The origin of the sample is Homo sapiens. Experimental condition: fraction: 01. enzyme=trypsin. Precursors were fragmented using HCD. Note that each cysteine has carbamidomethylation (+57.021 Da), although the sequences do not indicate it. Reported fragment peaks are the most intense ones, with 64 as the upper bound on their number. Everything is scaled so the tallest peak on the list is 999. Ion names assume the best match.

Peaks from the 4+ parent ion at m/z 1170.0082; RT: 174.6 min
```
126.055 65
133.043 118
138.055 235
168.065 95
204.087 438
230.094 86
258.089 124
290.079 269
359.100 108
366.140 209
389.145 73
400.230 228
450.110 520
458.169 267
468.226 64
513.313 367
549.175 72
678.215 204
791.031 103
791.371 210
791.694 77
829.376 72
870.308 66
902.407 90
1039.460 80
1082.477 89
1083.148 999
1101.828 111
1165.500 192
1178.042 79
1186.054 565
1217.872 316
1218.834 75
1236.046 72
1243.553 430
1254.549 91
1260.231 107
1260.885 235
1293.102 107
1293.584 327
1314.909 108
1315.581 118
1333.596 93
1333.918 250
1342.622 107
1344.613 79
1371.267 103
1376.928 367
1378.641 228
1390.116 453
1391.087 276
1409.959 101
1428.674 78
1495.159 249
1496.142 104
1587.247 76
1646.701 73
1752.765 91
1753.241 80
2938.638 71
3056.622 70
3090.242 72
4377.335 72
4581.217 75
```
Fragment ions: 400.230: y3 | 513.313: y4 | 902.407: y7 | 1039.460: y8 | 1186.054: y19 2+ | 791.031: y19 3+ | 1243.553: y20 2+ | 829.376: y20 3+ | 1293.102: y21 2+ | 1342.622: y22 2+ | 1260.231: y32 3+ | 1333.596: y34 3+ | 290.079: b2 | 450.110: b3 | 549.175: b4 | 678.215: b5 | 1293.584: y11-NH3 | 133.043: a1 | 1165.500: precursor-NH3 4+ | 389.145: internal-ECV | 791.371: y19 3+ M+1
Assignment: CECVEGYQFSDEGTCVAVVDQRPINYCETGLHNCDIPQR via the M+1 peak (strong)
PTMs: only the fixed ones
Molecular formula: C193H295N57O69S5
Monoisotopic mass: 4674.9931 Da
Bonds covered: 13 of 38
Protein's organism: Homo sapiens
Precursor neutral mass: 4676.004 Da (M+1 peak)